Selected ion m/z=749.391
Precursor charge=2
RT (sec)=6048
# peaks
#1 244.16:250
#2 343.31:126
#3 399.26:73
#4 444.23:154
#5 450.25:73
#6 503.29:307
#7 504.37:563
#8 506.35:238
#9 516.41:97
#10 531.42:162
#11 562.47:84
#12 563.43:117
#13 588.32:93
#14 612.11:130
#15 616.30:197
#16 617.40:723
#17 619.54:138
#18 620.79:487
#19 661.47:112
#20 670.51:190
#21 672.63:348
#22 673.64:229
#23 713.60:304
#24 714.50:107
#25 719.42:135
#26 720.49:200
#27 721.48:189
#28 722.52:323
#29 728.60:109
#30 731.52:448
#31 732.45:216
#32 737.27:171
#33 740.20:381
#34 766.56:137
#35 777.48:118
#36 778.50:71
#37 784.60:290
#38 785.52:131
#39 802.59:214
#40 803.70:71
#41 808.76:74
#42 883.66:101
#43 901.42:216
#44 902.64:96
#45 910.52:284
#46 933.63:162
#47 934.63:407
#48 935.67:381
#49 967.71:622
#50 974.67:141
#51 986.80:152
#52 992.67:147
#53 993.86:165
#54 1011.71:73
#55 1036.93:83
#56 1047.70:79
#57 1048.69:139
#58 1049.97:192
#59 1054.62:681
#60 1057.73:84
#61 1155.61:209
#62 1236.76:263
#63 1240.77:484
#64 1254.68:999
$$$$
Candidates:
- SAVWSGGSFIYVPK [0.99]
Mods: none; Matched intensity: 43%; Cleavages seen: 10 of 13; Protein: Iron-sulfur cluster assembly protein SufB (sufB, O32162); Protein positions: 177-190; Organism: Bacillus subtilis; Measured neutral mass: 1496.767 Da; Specificity: one end was not made by the enzyme; Order not fixed by the main ion series: S1-A2, G7-S8, P13-K14
Ions assigned: y2 = 244.16 | y3 = 343.31 | b4 = 444.23 | a5 = 503.29 | y4 = 506.35 | b5 = 531.42 | b6 = 588.32 | y5 = 619.54 | y11++ = 620.79 | y12++ = 670.51 | p-H2O++ = 740.20 | y6 = 766.56 | y8 = 910.52 | y9 = 967.71 | b10 = 992.67 | y10 = 1054.62 | b11 = 1155.61 | b12-H2O = 1236.76 | y11 = 1240.77 | b12 = 1254.68

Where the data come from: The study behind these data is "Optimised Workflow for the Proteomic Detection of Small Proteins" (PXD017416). The sample derives from Bacillus subtilis subsp. subtilis str. 168. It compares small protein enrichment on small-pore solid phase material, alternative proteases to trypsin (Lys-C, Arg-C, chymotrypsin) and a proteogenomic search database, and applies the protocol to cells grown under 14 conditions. The sample: strain: 168 trp+; material: cells; extract: trypsin digest; method: LTQ Orbitrap Elite, CID. Proteins were proteolysed with trypsin. Which fragmentation method? CID. MS2 resolution: low (0.5 m/z tolerance).